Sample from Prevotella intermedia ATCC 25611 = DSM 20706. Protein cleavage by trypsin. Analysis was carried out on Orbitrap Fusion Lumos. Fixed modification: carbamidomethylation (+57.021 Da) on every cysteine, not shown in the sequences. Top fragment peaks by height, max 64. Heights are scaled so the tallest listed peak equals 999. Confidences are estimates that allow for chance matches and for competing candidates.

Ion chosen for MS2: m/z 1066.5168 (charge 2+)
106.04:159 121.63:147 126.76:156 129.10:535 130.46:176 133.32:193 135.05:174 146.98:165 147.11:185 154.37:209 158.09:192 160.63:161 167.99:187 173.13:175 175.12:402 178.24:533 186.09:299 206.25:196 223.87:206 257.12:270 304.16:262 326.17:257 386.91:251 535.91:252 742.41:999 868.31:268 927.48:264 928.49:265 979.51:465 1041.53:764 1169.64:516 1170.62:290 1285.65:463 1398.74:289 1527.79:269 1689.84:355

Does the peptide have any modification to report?
No modifications to list.

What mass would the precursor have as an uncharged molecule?
Evaluating 2 × (m/z − 1.00728) gives 2131.019 Da.

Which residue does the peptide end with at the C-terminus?
Arginine [R].

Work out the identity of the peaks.
| m/z | ion |
|---|---|
| 175.12 | y1 +R |
| 304.16 | y2 +E |
| 742.41 | y6 |
| 927.48 | y8 +GQ |
| 1041.53 | y9 +N |
| 1169.64 | y10 +K |
| 1689.84 | y14 |
| 186.09 | b2 +NA |
| 257.12 | b3 +A |
| 158.09 | a2 |
| 928.49 | y8 isotope |

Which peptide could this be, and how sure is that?
* NAAGEYELDKNGQPIVEER (confidence 0.99)